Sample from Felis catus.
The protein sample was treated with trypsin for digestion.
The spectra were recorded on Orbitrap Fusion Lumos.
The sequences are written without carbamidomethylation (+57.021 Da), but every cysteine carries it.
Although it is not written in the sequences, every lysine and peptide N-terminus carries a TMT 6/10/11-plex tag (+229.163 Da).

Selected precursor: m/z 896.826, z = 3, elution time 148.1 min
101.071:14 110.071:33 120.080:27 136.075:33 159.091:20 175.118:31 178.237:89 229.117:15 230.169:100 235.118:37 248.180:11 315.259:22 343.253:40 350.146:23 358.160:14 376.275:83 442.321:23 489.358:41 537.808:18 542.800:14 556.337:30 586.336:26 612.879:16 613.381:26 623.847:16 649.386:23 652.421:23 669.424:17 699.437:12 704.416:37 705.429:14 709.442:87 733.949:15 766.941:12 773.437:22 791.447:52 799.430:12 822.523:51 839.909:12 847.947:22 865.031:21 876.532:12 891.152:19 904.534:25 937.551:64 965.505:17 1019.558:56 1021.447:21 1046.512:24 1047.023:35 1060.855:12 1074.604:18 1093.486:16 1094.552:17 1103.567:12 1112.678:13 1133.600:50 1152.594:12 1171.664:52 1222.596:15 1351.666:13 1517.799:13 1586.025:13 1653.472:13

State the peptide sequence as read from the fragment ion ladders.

A neutral mass of 2687.456 Da follows from the precursor at m/z 896.826 with charge 3+.

y series, read from the C-terminus, starting from water plus a proton (19.018):
y1 376.275: +357.257 = K(+229.16)
y2 489.358: +113.083 = L/I
y3 652.421: +163.063 = Y
y4 709.442: +57.021 = G
y5 822.523: +113.081 = L/I
y6 937.551: +115.028 = D
y7 1074.604: +137.053 = H
y8 1171.664: +97.060 = P
Between the last y ion and the whole peptide (MH+): 1516.80 = residues not identified by this step

From a start of one proton (1.007), the b ions read from the N-terminal end:
b1 343.253: +342.246 = L/I with the terminal +229.16
b2 442.321: +99.068 = V
b4 704.416: +262.095 = a gap consistent with D + F, or M + M
b5 791.447: +87.031 = S
b6 904.534: +113.087 = L/I
b7 1019.558: +115.024 = D
b8 1133.600: +114.042 = N
b? 1517.799: +384.199 = residues not identified by this step

Together the steps give LV<gap 262.095>SLDN<gap 384.199>PHDLGYLK, with each open stretch written as its mass. I and L are not distinguished.

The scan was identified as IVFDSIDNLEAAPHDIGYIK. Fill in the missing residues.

262.095 = FD (calculated 262.095)
384.199 = LEAA (calculated 384.201)
Whole peptide: calculated 2687.458 Da, measured 2687.456.

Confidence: 99%
Peaks accounted for: {"376.275": "y1", "489.358": "y2", "652.421": "y3", "709.442": "y4", "822.523": "y5", "937.551": "y6", "1074.604": "y7", "537.808": "y7++", "1171.664": "y8", "586.336": "y8++", "343.253": "b1", "442.321": "b2", "704.416": "b4", "791.447": "b5", "904.534": "b6", "1019.558": "b7", "1133.600": "b8", "1517.799": "b12", "773.437": "b5-H2O", "315.259": "a1", "876.532": "a6", "891.152": "prec-NH3+++", "229.117": "int ID", "235.118": "int PH", "350.146": "int PHD", "110.071": "Imm-H", "120.080": "Imm-F", "136.075": "Imm-Y", "230.169": "whole tag"}